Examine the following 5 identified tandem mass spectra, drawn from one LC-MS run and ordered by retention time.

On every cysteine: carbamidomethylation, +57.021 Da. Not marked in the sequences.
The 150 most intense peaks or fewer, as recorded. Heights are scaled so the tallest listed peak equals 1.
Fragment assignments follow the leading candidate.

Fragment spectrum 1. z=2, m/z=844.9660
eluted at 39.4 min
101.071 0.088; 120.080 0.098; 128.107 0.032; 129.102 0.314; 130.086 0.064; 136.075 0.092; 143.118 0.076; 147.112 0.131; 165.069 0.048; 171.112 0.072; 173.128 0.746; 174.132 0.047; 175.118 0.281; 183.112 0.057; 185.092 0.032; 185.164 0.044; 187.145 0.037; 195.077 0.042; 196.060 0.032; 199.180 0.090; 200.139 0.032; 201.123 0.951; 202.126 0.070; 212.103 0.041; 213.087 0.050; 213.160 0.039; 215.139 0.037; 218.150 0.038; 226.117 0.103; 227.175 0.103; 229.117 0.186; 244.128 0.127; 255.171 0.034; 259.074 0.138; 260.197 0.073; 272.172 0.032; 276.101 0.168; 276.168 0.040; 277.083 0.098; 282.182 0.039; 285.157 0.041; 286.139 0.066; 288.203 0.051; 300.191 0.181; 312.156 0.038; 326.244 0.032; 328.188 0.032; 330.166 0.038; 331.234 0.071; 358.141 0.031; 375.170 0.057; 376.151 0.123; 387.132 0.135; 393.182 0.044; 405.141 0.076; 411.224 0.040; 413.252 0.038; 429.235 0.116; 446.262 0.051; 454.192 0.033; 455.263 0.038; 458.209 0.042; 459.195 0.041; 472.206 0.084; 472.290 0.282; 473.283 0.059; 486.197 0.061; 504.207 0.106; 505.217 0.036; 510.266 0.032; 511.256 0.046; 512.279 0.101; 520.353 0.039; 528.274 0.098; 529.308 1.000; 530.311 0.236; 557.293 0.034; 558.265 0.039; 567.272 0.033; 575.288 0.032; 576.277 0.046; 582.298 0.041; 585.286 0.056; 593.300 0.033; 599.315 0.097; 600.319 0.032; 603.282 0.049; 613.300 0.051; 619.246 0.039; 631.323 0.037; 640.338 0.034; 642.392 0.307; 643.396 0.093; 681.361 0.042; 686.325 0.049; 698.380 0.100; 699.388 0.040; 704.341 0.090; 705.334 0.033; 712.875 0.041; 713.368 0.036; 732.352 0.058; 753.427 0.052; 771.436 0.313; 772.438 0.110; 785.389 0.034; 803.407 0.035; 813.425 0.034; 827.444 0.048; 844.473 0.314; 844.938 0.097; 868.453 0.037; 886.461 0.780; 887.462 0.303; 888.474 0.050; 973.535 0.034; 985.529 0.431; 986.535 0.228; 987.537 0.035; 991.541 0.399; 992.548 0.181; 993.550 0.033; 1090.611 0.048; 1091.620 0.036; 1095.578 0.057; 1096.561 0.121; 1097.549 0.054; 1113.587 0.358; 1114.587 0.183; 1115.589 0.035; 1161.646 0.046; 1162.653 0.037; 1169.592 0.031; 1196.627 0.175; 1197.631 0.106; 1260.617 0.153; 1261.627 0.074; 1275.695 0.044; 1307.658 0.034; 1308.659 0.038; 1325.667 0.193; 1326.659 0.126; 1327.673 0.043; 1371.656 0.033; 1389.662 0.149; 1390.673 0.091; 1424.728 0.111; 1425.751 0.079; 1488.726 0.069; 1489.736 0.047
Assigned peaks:
147.112	y1 +K
260.197	y2 +L
520.353	y4 +LF
991.541	y9
1090.611	y10 +V
1161.646	y11 +A
1275.695	y12 +N
171.112	b2 +AV
286.139	b3 +D
528.274	b5 +KN
599.315	b6 +A
698.380	b7 +V
1169.592	b12
585.286	b12^2+
129.102	y1-H2O
130.086	y1-NH3
973.535	y9-H2O
510.266	b5-H2O
511.256	b5-NH3
681.361	b7-NH3
143.118	a2
120.080	imm(F)
600.319	b6 13C
699.388	b7 13C
992.548	y9 13C
993.550	y9 13C2
1091.620	y10 13C
1162.653	y11 13C
Best candidate: AVDKNAVPTGTDLFLK (prob. 90%)

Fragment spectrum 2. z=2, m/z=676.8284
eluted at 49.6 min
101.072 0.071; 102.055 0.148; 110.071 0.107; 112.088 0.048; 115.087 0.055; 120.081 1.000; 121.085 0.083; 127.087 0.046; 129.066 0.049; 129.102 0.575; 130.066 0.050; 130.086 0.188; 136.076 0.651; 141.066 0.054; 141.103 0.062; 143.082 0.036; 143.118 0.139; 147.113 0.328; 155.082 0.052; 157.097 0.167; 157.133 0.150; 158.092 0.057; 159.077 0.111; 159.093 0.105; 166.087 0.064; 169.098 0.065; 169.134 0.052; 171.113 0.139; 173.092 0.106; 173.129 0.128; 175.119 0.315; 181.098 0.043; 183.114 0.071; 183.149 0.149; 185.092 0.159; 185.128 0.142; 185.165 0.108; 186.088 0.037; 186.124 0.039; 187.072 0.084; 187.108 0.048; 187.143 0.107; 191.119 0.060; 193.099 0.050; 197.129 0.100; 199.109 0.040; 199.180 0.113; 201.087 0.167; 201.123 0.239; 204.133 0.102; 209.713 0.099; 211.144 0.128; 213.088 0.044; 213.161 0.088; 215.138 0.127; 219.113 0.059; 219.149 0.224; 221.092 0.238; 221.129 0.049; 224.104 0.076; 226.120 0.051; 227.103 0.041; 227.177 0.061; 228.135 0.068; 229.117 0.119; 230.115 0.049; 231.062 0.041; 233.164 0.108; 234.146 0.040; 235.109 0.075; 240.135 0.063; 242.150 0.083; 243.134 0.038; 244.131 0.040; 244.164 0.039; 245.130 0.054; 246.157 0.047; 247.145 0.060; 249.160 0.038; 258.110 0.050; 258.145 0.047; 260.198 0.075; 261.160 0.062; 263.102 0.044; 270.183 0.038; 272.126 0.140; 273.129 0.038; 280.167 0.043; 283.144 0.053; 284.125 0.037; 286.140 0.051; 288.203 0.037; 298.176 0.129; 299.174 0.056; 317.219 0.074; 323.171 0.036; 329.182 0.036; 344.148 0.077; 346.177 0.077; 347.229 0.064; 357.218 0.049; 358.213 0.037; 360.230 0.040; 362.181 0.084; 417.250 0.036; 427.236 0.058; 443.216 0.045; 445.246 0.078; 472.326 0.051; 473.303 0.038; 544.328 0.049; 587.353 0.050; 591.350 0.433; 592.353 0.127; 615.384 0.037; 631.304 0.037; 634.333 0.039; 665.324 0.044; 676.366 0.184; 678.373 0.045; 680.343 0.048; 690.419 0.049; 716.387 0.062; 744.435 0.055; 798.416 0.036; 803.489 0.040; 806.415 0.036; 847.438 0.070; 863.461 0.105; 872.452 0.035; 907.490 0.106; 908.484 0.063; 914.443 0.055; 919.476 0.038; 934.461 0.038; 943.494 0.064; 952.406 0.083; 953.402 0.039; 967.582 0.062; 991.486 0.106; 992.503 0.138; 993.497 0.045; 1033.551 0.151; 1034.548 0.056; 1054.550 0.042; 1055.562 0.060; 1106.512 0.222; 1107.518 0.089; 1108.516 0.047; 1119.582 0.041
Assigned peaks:
175.119	y1 +R
246.157	y2 +A
472.326	y4 +LL
587.353	y5 +D
716.387	y6 +E
847.438	y7 +M
934.461	y8 +S
991.486	y9 +G
1106.512	y10 +D
247.145	b2 +VF
158.092	y1-NH3
219.149	a2
102.055	imm(E)
112.088	imm(R-NH3)
120.081	imm(F)
121.085	imm(F) 13C
1107.518	y10 13C
1108.516	y10 13C2
Best candidate: VFDGSMEDLLAR (prob. 99%)

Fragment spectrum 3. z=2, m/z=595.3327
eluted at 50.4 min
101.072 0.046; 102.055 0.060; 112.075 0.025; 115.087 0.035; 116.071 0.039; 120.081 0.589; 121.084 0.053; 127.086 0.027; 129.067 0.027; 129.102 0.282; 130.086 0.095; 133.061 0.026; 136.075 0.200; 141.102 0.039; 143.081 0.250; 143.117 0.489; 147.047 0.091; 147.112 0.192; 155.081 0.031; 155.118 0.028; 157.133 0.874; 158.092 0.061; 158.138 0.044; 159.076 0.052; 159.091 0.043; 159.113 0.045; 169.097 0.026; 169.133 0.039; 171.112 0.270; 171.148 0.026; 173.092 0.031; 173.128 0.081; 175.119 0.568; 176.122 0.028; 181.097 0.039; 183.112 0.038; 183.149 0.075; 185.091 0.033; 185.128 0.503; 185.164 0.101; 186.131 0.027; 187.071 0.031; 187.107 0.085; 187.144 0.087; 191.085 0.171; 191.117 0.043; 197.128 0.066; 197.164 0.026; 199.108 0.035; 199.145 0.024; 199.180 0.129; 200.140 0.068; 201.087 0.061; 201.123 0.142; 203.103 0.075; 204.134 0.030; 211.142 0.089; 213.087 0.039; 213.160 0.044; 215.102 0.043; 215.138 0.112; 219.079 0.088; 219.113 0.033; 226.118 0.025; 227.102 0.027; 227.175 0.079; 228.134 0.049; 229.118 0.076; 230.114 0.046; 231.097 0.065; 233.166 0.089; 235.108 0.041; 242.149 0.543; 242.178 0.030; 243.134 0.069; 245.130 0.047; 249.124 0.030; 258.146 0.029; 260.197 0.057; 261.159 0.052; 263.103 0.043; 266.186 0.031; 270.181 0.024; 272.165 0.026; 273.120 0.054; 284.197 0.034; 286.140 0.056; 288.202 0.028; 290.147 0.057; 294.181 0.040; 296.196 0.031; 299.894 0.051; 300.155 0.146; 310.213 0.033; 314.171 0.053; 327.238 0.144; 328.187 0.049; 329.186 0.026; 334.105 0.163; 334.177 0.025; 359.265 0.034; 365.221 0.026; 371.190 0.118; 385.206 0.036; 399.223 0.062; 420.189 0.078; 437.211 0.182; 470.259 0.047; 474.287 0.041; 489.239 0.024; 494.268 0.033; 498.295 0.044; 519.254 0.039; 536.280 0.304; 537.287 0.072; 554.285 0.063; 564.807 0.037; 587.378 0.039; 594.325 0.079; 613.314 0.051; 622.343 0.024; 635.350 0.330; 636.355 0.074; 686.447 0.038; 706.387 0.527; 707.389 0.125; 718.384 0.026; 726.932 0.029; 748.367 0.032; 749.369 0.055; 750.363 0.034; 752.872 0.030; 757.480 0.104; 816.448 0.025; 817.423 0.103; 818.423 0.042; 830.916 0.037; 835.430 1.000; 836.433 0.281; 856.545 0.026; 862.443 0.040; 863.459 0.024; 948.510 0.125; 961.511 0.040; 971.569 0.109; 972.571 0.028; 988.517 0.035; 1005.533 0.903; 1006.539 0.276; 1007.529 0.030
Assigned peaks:
147.112	y1 +K
260.197	y2 +I
359.265	y3 +V
474.287	y4 +D
587.378	y5 +L
686.447	y6 +V
757.480	y7 +A
856.545	y8 +V
971.569	y9 +D
219.079	b2 +SM
334.105	b3 +D
129.102	y1-H2O
130.086	y1-NH3
191.085	a2
972.571	y9 13C
Best candidate: SMDVAVLDVIK (prob. 90%)

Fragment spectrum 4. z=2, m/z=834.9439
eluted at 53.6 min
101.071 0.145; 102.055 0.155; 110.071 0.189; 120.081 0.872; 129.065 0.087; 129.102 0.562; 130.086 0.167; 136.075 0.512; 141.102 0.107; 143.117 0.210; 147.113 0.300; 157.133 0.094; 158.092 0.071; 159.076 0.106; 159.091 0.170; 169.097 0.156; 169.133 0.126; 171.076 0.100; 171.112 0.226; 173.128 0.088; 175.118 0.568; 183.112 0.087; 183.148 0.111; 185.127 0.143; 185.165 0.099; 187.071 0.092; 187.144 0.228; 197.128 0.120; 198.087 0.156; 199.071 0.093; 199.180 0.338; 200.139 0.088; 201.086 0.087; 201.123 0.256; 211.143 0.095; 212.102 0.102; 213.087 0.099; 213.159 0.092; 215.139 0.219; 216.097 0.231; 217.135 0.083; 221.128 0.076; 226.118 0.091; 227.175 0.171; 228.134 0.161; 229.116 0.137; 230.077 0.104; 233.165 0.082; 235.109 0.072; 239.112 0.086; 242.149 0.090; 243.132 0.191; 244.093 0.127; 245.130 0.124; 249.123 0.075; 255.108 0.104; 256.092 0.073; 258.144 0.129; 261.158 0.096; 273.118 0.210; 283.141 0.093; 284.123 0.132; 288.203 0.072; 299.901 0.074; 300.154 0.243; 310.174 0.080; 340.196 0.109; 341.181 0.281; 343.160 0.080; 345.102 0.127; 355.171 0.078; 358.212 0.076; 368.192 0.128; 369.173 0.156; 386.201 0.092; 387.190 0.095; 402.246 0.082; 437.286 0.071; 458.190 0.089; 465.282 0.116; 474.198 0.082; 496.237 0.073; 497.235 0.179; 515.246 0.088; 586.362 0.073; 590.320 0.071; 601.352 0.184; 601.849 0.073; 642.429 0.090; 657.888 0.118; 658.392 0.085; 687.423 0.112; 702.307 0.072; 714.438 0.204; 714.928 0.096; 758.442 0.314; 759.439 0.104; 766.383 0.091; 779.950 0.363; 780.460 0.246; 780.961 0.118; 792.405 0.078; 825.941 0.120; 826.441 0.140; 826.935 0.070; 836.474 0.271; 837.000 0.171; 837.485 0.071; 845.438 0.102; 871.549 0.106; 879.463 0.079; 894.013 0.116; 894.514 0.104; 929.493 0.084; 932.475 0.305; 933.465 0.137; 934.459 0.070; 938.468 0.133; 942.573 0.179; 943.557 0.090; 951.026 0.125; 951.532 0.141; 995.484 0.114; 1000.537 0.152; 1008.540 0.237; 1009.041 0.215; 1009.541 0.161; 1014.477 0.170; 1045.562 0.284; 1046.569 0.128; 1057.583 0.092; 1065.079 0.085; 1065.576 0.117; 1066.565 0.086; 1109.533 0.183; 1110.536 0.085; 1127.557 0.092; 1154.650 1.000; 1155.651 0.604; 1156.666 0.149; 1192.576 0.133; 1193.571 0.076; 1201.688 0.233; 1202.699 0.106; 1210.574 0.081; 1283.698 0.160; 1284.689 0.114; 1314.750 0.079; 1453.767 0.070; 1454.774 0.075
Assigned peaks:
175.118	y1 +R
402.246	y3 +LN
586.362	y5 +AI
687.423	y6 +T
758.442	y7 +A
871.549	y8 +L
942.573	y9 +A
1057.583	y10 +D
1154.650	y11 +P
1283.698	y12 +E
216.097	b2 +QS
273.118	b3 +G
386.201	b4 +L
515.246	b5 +E
158.092	y1-NH3
198.087	b2-H2O
199.071	b2-NH3
255.108	b3-H2O
256.092	b3-NH3
368.192	b4-H2O
369.173	b4-NH3
497.235	b5-H2O
101.071	a1
825.941	prec-H2O^2+
826.441	prec-NH3^2+
258.144	internal SGL
284.123	internal PDA
300.154	internal GLE
102.055	imm(E)
759.439	y7 13C
1155.651	y11 13C
Best candidate: QSGLEPDALATAILNR (prob. 90%)

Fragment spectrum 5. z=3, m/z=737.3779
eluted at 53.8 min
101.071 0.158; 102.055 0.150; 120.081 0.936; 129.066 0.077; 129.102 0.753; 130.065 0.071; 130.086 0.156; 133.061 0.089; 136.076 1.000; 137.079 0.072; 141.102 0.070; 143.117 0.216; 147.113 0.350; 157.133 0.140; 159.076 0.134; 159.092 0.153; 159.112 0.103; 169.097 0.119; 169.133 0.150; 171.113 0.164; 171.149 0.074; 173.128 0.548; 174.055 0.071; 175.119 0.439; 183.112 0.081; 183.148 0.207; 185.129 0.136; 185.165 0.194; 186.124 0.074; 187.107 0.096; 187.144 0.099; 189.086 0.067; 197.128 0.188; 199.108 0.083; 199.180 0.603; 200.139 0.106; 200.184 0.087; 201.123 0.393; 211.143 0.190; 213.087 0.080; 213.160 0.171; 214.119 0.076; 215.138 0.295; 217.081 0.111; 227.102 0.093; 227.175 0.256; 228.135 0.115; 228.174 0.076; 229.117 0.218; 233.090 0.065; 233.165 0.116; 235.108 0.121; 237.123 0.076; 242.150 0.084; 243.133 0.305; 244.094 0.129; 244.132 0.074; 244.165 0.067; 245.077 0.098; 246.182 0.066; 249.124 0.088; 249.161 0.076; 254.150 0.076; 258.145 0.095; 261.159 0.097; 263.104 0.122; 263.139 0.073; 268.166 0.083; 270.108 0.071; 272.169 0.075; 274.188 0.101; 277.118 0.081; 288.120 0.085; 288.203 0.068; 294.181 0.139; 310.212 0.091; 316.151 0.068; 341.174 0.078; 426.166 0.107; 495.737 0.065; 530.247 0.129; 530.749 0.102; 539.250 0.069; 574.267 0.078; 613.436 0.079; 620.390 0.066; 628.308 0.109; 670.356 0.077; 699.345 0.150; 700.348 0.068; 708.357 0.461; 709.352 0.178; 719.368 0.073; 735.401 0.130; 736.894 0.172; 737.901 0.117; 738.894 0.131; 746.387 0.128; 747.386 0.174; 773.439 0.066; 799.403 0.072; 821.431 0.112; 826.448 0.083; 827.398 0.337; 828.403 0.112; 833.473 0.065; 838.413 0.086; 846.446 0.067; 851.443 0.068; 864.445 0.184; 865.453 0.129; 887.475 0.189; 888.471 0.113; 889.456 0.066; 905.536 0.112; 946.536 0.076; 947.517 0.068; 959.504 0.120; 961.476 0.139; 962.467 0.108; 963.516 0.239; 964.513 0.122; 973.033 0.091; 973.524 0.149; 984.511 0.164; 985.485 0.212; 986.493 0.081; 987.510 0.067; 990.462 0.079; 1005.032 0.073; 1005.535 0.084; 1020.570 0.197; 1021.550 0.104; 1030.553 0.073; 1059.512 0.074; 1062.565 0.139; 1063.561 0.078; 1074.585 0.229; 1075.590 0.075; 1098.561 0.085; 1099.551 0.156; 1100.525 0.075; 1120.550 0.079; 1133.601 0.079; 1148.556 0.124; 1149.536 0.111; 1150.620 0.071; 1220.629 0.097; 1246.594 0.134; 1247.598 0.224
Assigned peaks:
147.113	y1 +K
294.181	y2 +F
735.401	y7
864.445	y8 +E
963.516	y9 +V
1062.565	y10 +V
1133.601	y11 +A
1220.629	y12 +S
628.308	b6
699.345	b7 +A
827.398	b8 +Q
990.462	b9 +Y
495.737	b9^2+
539.250	b10^2+ +S
1247.598	b12 +AV
129.102	y1-H2O
130.086	y1-NH3
846.446	y8-H2O
747.386	y14-H2O^2+
341.174	b7-H2O^2+
530.247	b10-H2O^2+
102.055	a1
799.403	a8
962.467	a9
214.119	internal AAA
258.145	internal SAV
101.071	imm(Q)
120.081	imm(F)
136.076	imm(Y)
137.079	imm(Y) 13C
530.749	b10-H2O^2+ 13C
700.348	b7 13C
828.403	b8 13C
865.453	y8 13C
964.513	y9 13C
1063.561	y10 13C
Best candidate: ERPASSAQYSAVVEDAAALFK (prob. 99%)

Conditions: Protein digestion was performed with trypsin. Acquisition instrument: Q Exactive HF.